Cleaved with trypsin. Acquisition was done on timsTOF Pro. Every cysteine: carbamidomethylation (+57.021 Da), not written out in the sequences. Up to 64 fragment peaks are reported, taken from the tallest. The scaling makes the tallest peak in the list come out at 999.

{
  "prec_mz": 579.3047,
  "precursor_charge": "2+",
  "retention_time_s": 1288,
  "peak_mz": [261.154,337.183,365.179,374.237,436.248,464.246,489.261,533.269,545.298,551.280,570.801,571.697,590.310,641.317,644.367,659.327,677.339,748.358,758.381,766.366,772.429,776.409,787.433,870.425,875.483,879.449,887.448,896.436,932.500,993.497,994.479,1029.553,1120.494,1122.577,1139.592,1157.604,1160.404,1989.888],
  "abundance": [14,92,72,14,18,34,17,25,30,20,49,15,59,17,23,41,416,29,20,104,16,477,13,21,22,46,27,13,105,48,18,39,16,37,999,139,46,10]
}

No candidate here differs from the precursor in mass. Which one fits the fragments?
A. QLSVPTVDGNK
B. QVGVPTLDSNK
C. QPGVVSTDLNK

C fits best. b and y ions that find a matching peak: 2 for A, 3 for B and 9 for C.

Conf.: secure
Assignments: y7 776.409, y6 677.339, parent 1157.604, y9 932.500, b8-H2O 766.366, b4-NH3 365.179, y5 590.310, parent-NH3^2 570.801, b10-H2O 993.497, b9-H2O 879.449, y6-H2O 659.327, y10 1029.553, b5-NH3 464.246, y8 875.483, b6-NH3 551.280, b10-NH3 994.479, y4 489.261, y2 261.154, y3 374.237